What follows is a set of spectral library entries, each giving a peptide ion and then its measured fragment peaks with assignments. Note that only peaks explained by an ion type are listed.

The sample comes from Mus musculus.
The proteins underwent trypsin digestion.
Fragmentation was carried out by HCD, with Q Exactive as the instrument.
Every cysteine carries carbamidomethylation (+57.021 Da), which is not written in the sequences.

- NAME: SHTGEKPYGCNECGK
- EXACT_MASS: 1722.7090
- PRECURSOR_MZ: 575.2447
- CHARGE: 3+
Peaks
m/z 129.103 intensidad 0.68 (y1-H2O)
m/z 130.087 intensidad 0.05 (y1-NH3)
m/z 131.082 intensidad 0.07 (TG-CO internal)
m/z 133.043 intensidad 0.04 (Imm-C(cam))
m/z 147.113 intensidad 0.08 (y1)
m/z 159.077 intensidad 0.11 (TG internal)
m/z 186.124 intensidad 0.04 (y2-H2O)
m/z 197.104 intensidad 0.15 (a2)
m/z 204.135 intensidad 0.13 (y2)
m/z 207.088 intensidad 0.08 (b2-H2O)
m/z 225.099 intensidad 1.00 (b2)
m/z 233.129 intensidad 0.06 (PY-CO internal)
m/z 239.115 intensidad 0.04 (HT internal)
m/z 240.136 intensidad 0.14 (EK-H2O internal)
m/z 258.145 intensidad 0.05 (EK internal)
m/z 261.125 intensidad 0.04 (PY internal)
m/z 270.110 intensidad 0.04 (TGE-H2O internal)
m/z 288.120 intensidad 0.07 (TGE internal)
m/z 308.135 intensidad 0.05 (b3-H2O)
m/z 326.148 intensidad 0.16 (b3)
m/z 364.166 intensidad 0.14 (y3)
m/z 493.213 intensidad 0.06 (y4)
m/z 494.204 intensidad 0.05 (b5-H2O)
m/z 542.715 intensidad 0.20 (y9²⁺)
m/z 546.239 intensidad 0.09 (y14³⁺)
m/z 569.242 intensidad 0.25 (prec-H2O³⁺)
m/z 606.765 intensidad 0.11 (y10²⁺)
m/z 607.260 intensidad 0.15 (y5)
m/z 622.294 intensidad 0.04 (b6-H2O)
m/z 640.309 intensidad 0.04 (b6)
m/z 699.799 intensidad 0.14 (y12²⁺)
m/z 741.316 intensidad 0.11 (y13-H2O²⁺)
m/z 750.318 intensidad 0.39 (y13²⁺)
m/z 767.283 intensidad 0.05 (y6)
m/z 824.305 intensidad 0.35 (y7)
m/z 883.389 intensidad 0.06 (b8-NH3)
m/z 987.374 intensidad 0.17 (y8)
m/z 1067.412 intensidad 0.04 (y9-NH3)
m/z 1084.422 intensidad 0.55 (y9)
m/z 1212.521 intensidad 0.04 (y10)
Confidence: 99%

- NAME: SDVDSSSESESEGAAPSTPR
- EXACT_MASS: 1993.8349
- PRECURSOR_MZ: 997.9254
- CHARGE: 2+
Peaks
m/z 175.071 intensidad 0.04 (a2)
m/z 175.119 intensidad 0.05 (y1)
m/z 203.066 intensidad 0.10 (b2)
m/z 215.102 intensidad 0.04 (DV internal)
m/z 272.173 intensidad 0.15 (y2)
m/z 284.124 intensidad 0.08 (b3-H2O)
m/z 302.136 intensidad 0.07 (b3)
m/z 373.220 intensidad 0.05 (y3)
m/z 383.194 intensidad 0.08 (PSTP internal)
m/z 417.163 intensidad 0.08 (b4)
m/z 460.251 intensidad 0.03 (y4)
m/z 486.186 intensidad 0.04 (b5-H2O)
m/z 504.194 intensidad 0.07 (b5)
m/z 557.305 intensidad 1.00 (y5)
m/z 628.343 intensidad 0.31 (y6)
m/z 660.243 intensidad 0.03 (b7-H2O)
m/z 699.382 intensidad 0.08 (y7)
m/z 756.401 intensidad 0.28 (y8)
m/z 885.437 intensidad 0.12 (y9)
m/z 972.475 intensidad 0.25 (y10)
m/z 1101.532 intensidad 0.14 (y11)
m/z 1188.549 intensidad 0.35 (y12)
m/z 1299.588 intensidad 0.05 (y13-H2O)
m/z 1317.607 intensidad 0.13 (y13)
m/z 1404.622 intensidad 0.23 (y14)
m/z 1420.546 intensidad 0.04 (b15-H2O)
m/z 1491.648 intensidad 0.12 (y15)
m/z 1578.689 intensidad 0.09 (y16)
m/z 1693.708 intensidad 0.08 (y17)
Confidence: 99%

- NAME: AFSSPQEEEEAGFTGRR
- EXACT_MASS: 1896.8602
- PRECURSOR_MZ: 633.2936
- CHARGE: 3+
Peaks
m/z 306.145 intensidad 0.05 (b3)
m/z 355.161 intensidad 0.04 (PQE internal)
m/z 375.166 intensidad 0.03 (b4-H2O)
m/z 382.712 intensidad 0.04 (y7²⁺)
m/z 447.229 intensidad 0.02 (y8²⁺)
m/z 484.201 intensidad 0.03 (PQEE internal)
m/z 511.756 intensidad 0.04 (y9²⁺)
m/z 531.578 intensidad 0.02 (y14³⁺)
m/z 576.276 intensidad 0.08 (y10²⁺)
m/z 640.795 intensidad 0.10 (y11²⁺)
m/z 676.350 intensidad 0.03 (y6-NH3)
m/z 695.814 intensidad 0.02 (y12-H2O²⁺)
m/z 696.315 intensidad 0.07 (y12-NH3²⁺)
m/z 704.824 intensidad 0.10 (y12²⁺)
m/z 705.327 intensidad 0.11 (y12²⁺ iso1)
m/z 744.345 intensidad 0.02 (y13-H2O²⁺)
m/z 744.842 intensidad 0.09 (y13-NH3²⁺)
m/z 747.395 intensidad 0.03 (y7-NH3)
m/z 753.352 intensidad 0.72 (y13²⁺)
m/z 764.417 intensidad 0.04 (y7)
m/z 787.858 intensidad 0.02 (y14-H2O²⁺)
m/z 788.366 intensidad 0.03 (y14-H2O²⁺ iso1)
m/z 796.868 intensidad 0.25 (y14²⁺)
m/z 831.382 intensidad 0.07 (y15-H2O²⁺)
m/z 831.880 intensidad 0.09 (y15-NH3²⁺)
m/z 840.384 intensidad 1.00 (y15²⁺)
m/z 893.456 intensidad 0.02 (y8)
m/z 913.920 intensidad 0.04 (y16²⁺)
Confidence: 99%